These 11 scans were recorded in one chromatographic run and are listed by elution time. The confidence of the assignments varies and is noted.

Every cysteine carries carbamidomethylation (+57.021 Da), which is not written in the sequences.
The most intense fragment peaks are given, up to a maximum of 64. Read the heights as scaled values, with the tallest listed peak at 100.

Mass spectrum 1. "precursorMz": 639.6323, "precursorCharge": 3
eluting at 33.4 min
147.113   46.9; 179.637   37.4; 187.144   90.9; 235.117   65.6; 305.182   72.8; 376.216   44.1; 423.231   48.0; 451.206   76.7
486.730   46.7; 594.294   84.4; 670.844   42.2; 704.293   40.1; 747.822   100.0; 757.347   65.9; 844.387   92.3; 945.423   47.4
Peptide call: ITAHPHDEATSYSMATGK [almost certain]
Modifications: none | Chemical formula: C81H125N23O29S | Cleavage: one end was not made by the enzyme
Fragment matches: 147.11 y1 | 305.18 y3 | 376.22 y4 | 594.29 y6 | 757.35 y7 | 844.39 y8 | 945.42 y9 | 747.82 y14^2 | 423.23 b4 | 451.21 b8^2 | 486.73 b9^2 | 187.14 a2 | 235.12 internal-HP

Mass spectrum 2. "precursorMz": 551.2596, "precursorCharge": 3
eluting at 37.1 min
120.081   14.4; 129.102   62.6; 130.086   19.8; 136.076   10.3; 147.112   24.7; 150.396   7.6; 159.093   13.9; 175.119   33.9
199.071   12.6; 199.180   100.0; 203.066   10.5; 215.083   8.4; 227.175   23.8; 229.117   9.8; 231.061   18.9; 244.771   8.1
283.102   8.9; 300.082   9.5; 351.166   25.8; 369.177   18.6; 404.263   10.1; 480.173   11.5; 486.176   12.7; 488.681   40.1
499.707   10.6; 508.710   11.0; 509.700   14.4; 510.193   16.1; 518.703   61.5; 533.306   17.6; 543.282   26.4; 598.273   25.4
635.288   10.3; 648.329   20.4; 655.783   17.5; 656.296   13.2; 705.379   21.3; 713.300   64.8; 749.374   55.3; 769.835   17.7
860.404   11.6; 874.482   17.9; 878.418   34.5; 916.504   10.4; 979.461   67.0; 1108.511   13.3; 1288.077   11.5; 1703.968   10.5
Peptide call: LLDDSQ[+0.9840]TETDETKR [almost certain]
Modifications: deamidation on Q6 | Chemical formula: C66H110N18O31
Fragment matches: 175.12 y1 | 404.26 y3 | 533.31 y4 | 648.33 y5 | 749.37 y6 | 878.42 y7 | 979.46 y8 | 1108.51 y9 | 598.27 y10^2 | 655.78 y11^2 | 713.30 y12^2 | 769.84 y13^2 | 227.18 b2 | 860.40 y7-18 | 199.18 a2 | 203.07 internal-DS | 229.12 internal-LD | 231.06 internal-DD

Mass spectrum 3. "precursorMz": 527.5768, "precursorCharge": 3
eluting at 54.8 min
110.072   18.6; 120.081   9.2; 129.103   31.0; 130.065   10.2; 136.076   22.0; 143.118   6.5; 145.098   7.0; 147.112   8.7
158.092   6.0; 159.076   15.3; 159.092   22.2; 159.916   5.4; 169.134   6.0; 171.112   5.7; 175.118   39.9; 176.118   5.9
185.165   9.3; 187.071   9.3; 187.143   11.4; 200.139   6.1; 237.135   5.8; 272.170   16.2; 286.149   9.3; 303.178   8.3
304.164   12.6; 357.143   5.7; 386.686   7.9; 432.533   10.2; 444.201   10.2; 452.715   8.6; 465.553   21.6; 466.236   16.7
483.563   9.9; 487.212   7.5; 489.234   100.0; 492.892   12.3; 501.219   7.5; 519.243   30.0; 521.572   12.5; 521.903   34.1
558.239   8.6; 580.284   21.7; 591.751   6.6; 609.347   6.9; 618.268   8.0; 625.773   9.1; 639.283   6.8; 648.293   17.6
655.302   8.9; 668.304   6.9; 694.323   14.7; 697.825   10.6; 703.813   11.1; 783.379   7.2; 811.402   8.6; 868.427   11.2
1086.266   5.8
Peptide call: DAVLLHAENNYQR + a calcium ion in place of two protons (+37.947 Da) (site open) [highly likely]
Fragment matches: 175.12 y1 | 303.18 y2 | 466.24 y3 | 580.28 y4 | 694.32 y5 | 591.75 y9^2 | 648.29 y10^2 | 432.53 y10^3 | 697.83 y11^2 | 465.55 y11^3 | 489.23 y12^3 | 187.07 b2 | 444.20 b8^2 | 501.22 b9^2 | 558.24 b10^2 | 703.81 b12^2 | 158.09 y1-17 | 286.15 y2-17 | 639.28 y10-18^2 | 159.08 a2 | 521.57 p-18^3 | 521.90 p-17^3 | 110.07 imm H | 136.08 imm Y

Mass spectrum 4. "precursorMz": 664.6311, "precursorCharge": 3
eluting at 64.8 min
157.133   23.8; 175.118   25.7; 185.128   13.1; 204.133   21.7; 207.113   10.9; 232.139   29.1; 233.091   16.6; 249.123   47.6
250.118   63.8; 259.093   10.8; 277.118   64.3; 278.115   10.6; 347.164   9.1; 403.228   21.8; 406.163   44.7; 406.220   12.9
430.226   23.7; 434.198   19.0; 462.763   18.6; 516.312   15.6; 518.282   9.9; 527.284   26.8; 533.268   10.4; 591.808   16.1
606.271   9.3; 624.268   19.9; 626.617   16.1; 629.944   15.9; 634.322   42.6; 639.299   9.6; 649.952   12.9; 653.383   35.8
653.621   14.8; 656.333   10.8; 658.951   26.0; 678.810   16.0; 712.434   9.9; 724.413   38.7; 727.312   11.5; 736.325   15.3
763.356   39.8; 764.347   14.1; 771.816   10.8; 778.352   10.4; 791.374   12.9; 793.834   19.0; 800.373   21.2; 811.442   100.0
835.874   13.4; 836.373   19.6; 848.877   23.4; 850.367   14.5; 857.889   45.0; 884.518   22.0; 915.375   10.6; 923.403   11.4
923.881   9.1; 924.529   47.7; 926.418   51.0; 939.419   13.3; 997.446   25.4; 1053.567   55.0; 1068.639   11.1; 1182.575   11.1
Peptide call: NYDKDQYFLTHVPEGK + a calcium ion in place of two protons (+37.947 Da) (site open) [about even]
Fragment matches: 204.13 y2 | 430.23 y4 | 736.33 y12^2 | 800.37 y13^2 | 857.89 y14^2 | 939.42 y15^2 | 626.62 y15^3 | 278.12 b2 | 727.31 y12-18^2 | 791.37 y13-18^2 | 848.88 y14-18^2 | 250.12 a2 | 658.95 p-17^3

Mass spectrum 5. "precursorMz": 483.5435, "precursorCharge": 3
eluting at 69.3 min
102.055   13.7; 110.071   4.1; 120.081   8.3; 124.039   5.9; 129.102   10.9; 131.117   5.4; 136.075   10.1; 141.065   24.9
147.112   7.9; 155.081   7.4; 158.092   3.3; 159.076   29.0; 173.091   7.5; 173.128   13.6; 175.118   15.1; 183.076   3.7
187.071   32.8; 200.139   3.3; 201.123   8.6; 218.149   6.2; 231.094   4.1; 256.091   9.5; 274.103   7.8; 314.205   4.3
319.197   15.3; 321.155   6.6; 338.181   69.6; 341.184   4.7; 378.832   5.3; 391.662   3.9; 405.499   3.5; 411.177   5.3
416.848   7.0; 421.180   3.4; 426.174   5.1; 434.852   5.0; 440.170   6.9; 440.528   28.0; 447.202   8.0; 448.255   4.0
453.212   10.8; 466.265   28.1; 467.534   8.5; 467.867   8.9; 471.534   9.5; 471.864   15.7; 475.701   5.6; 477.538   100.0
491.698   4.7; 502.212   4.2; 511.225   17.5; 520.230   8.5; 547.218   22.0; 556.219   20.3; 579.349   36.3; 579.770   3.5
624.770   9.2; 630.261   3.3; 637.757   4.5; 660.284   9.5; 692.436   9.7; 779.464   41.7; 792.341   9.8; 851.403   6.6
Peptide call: no peptide assigned

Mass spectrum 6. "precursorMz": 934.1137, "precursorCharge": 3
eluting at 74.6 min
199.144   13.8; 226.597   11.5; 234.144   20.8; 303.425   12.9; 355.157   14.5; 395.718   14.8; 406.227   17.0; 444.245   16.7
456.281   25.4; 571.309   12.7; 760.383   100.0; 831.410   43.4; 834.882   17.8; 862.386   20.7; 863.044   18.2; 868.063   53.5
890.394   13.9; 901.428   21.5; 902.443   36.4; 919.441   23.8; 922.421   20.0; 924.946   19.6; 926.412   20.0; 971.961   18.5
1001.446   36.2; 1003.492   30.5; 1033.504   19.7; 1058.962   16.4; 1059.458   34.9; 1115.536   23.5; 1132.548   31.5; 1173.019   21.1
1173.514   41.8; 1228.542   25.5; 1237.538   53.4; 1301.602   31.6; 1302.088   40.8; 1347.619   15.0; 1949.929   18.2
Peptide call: unassigned

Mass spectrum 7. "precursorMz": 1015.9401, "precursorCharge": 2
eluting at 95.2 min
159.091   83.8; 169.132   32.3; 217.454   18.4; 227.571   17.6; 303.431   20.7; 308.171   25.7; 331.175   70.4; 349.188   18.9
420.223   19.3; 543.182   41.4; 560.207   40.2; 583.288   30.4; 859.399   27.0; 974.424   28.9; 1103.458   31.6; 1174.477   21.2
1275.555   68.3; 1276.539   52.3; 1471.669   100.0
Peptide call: WSNGDPVTAEDFEYAW[+15.9949]K [more likely than not]
Fragment matches: 349.19 y2 | 420.22 y3 | 583.29 y4 | 859.40 y6 | 974.42 y7 | 1103.46 y8 | 1275.56 y10 | 1471.67 y12 | 560.21 b5 | 331.18 y2-18 | 543.18 b5-17 | 159.09 imm W

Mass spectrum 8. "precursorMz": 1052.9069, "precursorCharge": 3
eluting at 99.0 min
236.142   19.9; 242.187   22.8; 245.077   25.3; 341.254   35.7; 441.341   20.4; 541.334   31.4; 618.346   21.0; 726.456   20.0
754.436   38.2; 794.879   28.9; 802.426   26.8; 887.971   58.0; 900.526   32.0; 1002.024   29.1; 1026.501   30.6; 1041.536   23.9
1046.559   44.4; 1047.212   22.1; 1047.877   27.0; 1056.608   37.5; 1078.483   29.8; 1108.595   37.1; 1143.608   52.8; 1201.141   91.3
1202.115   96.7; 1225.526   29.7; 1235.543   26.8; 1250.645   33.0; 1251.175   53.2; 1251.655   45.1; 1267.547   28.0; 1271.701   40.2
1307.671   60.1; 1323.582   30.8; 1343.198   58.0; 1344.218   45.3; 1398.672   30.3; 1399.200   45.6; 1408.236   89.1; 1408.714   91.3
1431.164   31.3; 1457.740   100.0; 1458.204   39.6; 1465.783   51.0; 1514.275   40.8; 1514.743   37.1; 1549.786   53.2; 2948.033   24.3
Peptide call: KLVEANVDAIVIDTAHGHSQGVLNTVANIR picked at isotope +2 [highly likely]
Modifications: none | Chemical formula: C136H228N42O44
Fragment matches: 900.53 y8 | 1056.61 y10 | 1271.70 y12 | 1465.78 y14 | 887.97 y17^2 | 1002.02 y19^2 | 1143.61 y22^2 | 1201.14 y23^2 | 1250.65 y24^2 | 1307.67 y25^2 | 1343.20 y26^2 | 242.19 b2 | 341.25 b3 | 541.33 b5 | 754.44 b7 | 1399.20 y27-17^2 | 1041.54 b20-17^2 | 1046.56 p-17^3

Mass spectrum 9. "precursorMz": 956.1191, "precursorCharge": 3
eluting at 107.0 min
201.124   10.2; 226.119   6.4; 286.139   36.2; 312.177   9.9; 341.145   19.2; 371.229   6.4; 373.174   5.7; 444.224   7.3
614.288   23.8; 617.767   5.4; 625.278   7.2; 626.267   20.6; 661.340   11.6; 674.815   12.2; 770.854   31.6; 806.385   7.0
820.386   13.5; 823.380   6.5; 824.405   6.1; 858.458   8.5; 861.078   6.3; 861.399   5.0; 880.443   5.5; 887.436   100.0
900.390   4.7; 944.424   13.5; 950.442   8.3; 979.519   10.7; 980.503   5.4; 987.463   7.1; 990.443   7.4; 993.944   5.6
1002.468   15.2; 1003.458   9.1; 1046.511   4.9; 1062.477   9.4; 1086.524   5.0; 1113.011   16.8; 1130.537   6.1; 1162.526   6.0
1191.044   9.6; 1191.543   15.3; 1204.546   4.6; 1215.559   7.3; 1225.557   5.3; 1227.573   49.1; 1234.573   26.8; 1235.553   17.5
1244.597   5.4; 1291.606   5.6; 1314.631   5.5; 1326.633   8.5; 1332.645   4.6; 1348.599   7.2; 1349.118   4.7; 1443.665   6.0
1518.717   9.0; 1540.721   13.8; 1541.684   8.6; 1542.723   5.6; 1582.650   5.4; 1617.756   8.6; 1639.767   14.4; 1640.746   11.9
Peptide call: GLDISGVTHVYNFDVPQDPESYVHR with a sodium ion in place of a proton (+21.982 Da) (unlocalised) [highly likely]
Fragment matches: 312.18 y2 | 661.34 y5 | 887.44 y7 | 444.22 y7^2 | 1002.47 y8 | 1130.54 y9 | 1227.57 y10 | 614.29 y10^2 | 1326.63 y11 | 944.42 y15^2 | 993.94 y16^2 | 1062.48 y17^2 | 1113.01 y18^2 | 1162.53 y19^2 | 1191.04 y20^2 | 1234.57 y21^2 | 861.08 y22^3 | 1348.60 y23^2 | 286.14 b3 | 880.44 b9 | 979.52 b10 | 1540.72 b14 | 770.85 b14^2 | 1639.77 b15 | 820.39 b15^2 | 990.44 b18^2 | 1225.56 y21-18^2 | 950.44 p-17^3 | 201.12 internal-IS | 226.12 internal-PQ | 341.15 internal-PQD | 373.17 internal-DISG | 1191.54 y20^2 M+1

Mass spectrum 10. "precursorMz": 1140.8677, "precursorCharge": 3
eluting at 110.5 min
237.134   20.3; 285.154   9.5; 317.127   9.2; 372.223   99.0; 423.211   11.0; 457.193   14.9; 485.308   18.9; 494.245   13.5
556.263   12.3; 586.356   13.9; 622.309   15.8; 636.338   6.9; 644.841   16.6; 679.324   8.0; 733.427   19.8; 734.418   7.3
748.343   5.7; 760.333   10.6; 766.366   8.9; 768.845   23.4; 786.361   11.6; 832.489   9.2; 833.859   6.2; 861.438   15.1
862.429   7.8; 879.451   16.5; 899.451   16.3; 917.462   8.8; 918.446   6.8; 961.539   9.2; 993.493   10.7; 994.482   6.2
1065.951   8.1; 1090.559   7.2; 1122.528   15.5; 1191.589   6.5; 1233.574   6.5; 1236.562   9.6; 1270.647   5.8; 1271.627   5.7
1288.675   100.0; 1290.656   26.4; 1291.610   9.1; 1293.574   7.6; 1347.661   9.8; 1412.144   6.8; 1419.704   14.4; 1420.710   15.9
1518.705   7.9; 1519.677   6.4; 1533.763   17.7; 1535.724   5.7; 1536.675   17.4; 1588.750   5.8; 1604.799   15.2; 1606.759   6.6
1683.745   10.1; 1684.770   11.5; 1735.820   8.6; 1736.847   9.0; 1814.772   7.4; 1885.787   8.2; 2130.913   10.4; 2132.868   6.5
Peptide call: HVWAGAGSINENGNEFMANMPTEEVFTLPQK picked at isotope +2 [almost certain]
Modifications: none | Chemical formula: C150H224N40O48S2
Fragment matches: 372.22 y3 | 485.31 y4 | 586.36 y5 | 733.43 y6 | 832.49 y7 | 961.54 y8 | 1090.56 y9 | 1288.68 y11 | 644.84 y11^2 | 1419.70 y12 | 1533.76 y13 | 1604.80 y14 | 1735.82 y15 | 237.13 b2 | 423.21 b3 | 494.25 b4 | 622.31 b6 | 679.32 b7 | 766.37 b8 | 879.45 b9 | 993.49 b10 | 1122.53 b11 | 1236.56 b12 | 1293.57 b13 | 1536.68 b15 | 768.85 b15^2 | 1683.75 b16 | 1814.77 b17 | 2130.91 b20 | 1065.95 b20^2 | 1270.65 y11-18 | 1271.63 y11-17 | 636.34 y11-17^2 | 748.34 b8-18 | 861.44 b9-18 | 1519.68 b15-17 | 760.33 b15-17^2 | 833.86 b16-17^2 | 317.13 internal-MAN | 457.19 internal-PTEE | 556.26 internal-PTEEV | 1420.71 y12 M+1

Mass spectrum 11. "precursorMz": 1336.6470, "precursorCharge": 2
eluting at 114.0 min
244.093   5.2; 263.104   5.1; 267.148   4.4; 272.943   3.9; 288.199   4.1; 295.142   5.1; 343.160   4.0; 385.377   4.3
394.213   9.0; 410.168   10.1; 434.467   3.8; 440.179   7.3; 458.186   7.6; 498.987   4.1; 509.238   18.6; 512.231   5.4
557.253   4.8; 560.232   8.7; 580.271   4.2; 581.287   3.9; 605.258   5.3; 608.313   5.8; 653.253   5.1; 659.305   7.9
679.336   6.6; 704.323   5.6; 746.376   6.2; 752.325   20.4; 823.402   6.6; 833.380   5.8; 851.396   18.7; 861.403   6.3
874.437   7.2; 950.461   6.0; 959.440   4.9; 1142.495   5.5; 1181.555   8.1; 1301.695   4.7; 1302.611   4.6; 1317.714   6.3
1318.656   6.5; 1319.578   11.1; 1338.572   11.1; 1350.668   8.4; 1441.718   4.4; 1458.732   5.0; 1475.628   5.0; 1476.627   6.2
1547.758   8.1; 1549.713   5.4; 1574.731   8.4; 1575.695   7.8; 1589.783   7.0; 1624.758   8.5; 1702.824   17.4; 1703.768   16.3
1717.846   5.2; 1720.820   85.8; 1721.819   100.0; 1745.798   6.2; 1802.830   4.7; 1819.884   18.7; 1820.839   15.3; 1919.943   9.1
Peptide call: AGDVDFFVVPGTDFETVQTFDHVK picked at isotope +2 [highly likely]
Modifications: none | Chemical formula: C123H176N28O39
Fragment matches: 746.38 y6 | 874.44 y7 | 1350.67 y11 | 1720.82 y15 | 1819.88 y16 | 244.09 b3 | 343.16 b4 | 458.19 b5 | 605.26 b6 | 752.33 b7 | 851.40 b8 | 950.46 b9 | 1549.71 y13-17 | 1702.82 y15-18 | 1703.77 y15-17 | 1802.83 y16-17 | 440.18 b5-18 | 833.38 b8-18 | 1302.61 b13-18 | 823.40 a8 | 394.21 internal-FFV | 410.17 internal-DFF | 509.24 internal-VDFF | 1721.82 y15 M+1

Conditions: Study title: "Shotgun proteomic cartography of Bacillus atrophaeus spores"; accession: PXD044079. Sample source (organism): Bacillus atrophaeus ATCC 9372. Sample details: strain: ATCC 9372; material: spores; extract: SDS-PAGE single band, trypsin digest. Protein cleavage by trypsin. The mass spectrometer was Q Exactive HF.